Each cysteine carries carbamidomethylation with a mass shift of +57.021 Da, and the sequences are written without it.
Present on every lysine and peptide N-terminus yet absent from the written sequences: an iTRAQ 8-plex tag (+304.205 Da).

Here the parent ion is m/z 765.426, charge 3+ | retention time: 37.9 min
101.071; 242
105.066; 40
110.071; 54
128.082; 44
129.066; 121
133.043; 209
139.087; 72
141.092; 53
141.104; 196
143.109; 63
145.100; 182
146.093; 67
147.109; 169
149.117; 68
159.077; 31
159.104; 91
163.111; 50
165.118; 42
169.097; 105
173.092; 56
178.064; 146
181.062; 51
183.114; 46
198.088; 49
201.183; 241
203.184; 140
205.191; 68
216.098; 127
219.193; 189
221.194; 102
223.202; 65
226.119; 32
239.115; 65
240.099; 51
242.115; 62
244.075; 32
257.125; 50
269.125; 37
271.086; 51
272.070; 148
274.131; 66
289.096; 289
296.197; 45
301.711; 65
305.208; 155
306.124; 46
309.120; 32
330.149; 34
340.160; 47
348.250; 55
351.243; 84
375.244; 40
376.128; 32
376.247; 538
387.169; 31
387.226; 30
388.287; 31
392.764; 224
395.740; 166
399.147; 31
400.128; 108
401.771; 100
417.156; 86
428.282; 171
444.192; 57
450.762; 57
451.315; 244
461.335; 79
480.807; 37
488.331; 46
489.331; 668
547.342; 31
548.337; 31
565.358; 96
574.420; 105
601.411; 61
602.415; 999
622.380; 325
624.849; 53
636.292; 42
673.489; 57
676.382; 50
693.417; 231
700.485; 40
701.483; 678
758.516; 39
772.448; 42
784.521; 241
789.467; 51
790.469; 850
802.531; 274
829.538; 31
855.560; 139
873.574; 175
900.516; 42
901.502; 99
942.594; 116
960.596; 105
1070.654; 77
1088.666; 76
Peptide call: ALLVTASQCQQPAGNK [99%]
Formula: C84[13C]14H168N28[15N]2O30S
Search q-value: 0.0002
Measured neutral mass: 2293.256 Da
Fragment annotation:
mz,ion
451.315,y1
565.358,y2
622.380,y3
693.417,y4
790.469,y5
395.740,y5++
376.247,b1
489.331,b2
602.415,b3
701.483,b4
802.531,b5
873.574,b6
960.596,b7
1088.666,b8
548.337,y2-NH3
387.226,y5-NH3++
901.502,y6-NH3
784.521,b5-H2O
855.560,b6-H2O
942.594,b7-H2O
1070.654,b8-H2O
348.250,a1
461.335,a2
574.420,a3
673.489,a4
129.066,int. AG
159.077,int. AS
169.097,int. PA
173.092,int. TA
198.088,int. SQ-H2O
216.098,int. SQ
226.119,int. QP
257.125,int. QQ
289.096,int. QC
340.160,int. PAGN
376.128,int. SQC
417.156,int. QCQ
101.071,immonium Q
133.043,immonium C(cam)

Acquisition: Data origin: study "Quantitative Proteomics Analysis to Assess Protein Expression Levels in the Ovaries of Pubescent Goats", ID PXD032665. The sample was obtained from Capra hircus. Recorded for this sample: strain: Anhui white goat; material: ovary; itraq mix: prepubertal and pubertal ovaries. The sample was digested using trypsin. The mass spectrometer used for acquisition was Q Exactive HF.